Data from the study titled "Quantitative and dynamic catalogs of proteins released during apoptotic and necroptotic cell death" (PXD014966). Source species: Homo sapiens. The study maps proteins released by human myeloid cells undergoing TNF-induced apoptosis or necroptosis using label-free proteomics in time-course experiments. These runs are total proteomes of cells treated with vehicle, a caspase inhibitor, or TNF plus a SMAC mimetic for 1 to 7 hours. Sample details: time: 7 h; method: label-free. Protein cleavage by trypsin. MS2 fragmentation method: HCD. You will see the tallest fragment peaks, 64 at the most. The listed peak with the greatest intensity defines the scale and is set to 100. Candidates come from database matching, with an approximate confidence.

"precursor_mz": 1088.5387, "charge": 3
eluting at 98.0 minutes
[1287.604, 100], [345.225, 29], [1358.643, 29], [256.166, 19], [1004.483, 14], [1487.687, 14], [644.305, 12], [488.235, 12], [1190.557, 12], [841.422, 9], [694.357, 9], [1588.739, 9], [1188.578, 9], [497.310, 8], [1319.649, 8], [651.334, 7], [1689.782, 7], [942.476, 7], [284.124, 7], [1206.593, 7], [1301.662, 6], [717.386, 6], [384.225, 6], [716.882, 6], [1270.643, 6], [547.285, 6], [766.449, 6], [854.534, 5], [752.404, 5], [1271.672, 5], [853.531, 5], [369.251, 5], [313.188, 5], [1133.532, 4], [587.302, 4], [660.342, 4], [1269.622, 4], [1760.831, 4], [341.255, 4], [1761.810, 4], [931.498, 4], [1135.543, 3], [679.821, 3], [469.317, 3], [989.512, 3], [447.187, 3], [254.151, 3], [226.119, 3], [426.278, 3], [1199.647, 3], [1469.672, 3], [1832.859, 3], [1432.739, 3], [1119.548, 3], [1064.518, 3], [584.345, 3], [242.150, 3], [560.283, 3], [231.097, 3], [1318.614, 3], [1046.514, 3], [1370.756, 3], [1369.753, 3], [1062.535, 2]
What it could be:
1. ALALGASTVM(ox)MGSLLAATTEAPGEYFFSDGIR - high
2. ALALGASTVMM(ox)GSLLAATTEAPGEYFFSDGIR - very low
Chemical formula: C144H227N35O47S2
Error: +1.6 ppm
From protein: Inosine-5'-monophosphate dehydrogenase 2 (IMPDH2, P12268)
Species: Homo sapiens
Precursor neutral mass: 3262.594 Da
Residues whose order the peaks leave open: A1-A3, T8-M10, S28-D29, G30-R32
Peak labels (top candidate): int. APG at 226.119 | int. TE at 231.097 | int. ALG at 242.150 | b3+ at 256.166 | int. PGE at 284.124 | int. ALGA at 313.188 | a4+ at 341.255 | y3+ at 345.225 | b4+ at 369.251 | b5+ at 426.278 | int. PGEY at 447.187 | a6+ at 469.317 | b6+ at 497.310 | y5+ at 547.285 | b7+ at 584.345 | y11++ at 644.305 | y12++ at 679.821 | y6+ at 694.357 | b9-H2O+ at 766.449 | y7+ at 841.422 | b10+ at 931.498 | y8+ at 1004.483 | b11+ at 1062.535 | y20-NH3++ at 1064.518 | b12+ at 1119.548 | y9+ at 1133.532 | b13-H2O+ at 1188.578 | y10+ at 1190.557 | b13+ at 1206.593 | y11+ at 1287.604 | b14-H2O+ at 1301.662 | y12+ at 1358.643 | b15+ at 1432.739 | y13-H2O+ at 1469.672 | y13+ at 1487.687 | y14+ at 1588.739 | y15+ at 1689.782 | y16+ at 1760.831